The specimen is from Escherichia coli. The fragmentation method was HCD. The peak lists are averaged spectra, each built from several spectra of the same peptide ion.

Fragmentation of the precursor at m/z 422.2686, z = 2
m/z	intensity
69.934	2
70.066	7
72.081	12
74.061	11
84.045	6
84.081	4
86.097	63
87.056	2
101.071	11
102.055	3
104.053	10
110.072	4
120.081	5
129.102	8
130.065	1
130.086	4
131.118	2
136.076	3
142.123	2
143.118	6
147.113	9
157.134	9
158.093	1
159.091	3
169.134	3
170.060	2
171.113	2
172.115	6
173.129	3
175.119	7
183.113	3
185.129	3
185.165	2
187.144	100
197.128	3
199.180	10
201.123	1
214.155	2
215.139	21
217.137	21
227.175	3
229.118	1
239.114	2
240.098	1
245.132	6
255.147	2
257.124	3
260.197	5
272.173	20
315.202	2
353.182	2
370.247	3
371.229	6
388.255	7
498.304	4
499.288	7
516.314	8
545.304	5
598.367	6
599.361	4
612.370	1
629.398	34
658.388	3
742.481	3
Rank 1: TLLQQLK (confidence 0.95)
Modifications: none
Matched intensity: 66%
Taxon: Escherichia coli
Order taken from the database: none
Ions assigned:
147.113 → y1
260.197 → y2
388.255 → y3
516.314 → y4
629.398 → y5
315.202 → y5++
742.481 → y6
215.139 → b2
129.102 → y1-H2O
130.086 → y1-NH3
370.247 → y3-H2O
371.229 → y3-NH3
498.304 → y4-H2O
499.288 → y4-NH3
612.370 → y5-NH3
197.128 → b2-H2O
74.061 → a1
187.144 → a2
199.180 → int LL-CO
227.175 → int LL
257.124 → int QQ
84.045 → imm Q-NH3
84.081 → imm K-NH3
86.097 → imm L/I
101.071 → imm Q